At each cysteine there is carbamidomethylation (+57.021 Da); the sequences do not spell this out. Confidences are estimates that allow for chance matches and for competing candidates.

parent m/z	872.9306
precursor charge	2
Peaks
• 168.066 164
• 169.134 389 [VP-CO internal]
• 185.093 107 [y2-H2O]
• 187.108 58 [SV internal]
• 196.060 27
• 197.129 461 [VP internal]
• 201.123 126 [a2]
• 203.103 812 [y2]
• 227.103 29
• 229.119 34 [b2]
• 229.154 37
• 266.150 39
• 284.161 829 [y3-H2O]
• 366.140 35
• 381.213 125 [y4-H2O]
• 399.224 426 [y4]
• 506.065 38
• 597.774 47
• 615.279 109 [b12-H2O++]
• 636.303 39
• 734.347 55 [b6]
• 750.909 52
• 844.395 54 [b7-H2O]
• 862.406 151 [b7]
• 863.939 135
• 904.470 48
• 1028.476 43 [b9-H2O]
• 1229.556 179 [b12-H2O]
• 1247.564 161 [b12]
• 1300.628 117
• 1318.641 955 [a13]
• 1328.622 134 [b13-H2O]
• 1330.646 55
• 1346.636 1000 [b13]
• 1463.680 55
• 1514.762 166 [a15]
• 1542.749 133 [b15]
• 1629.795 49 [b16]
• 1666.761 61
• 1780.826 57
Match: EVGEYRQPSGGSVPVSP (90%)
Mods: none
Monoisotopic mass: 1743.8428 Da
Explained intensity: 86%
Backbone bonds with an ion: 7 of 16
Order not shown by the fragments: E1-V2, G3-R6, P8-S12, P14-V15

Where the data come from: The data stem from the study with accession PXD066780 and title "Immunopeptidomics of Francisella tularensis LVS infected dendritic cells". Protease: none. Acquired on Q Exactive.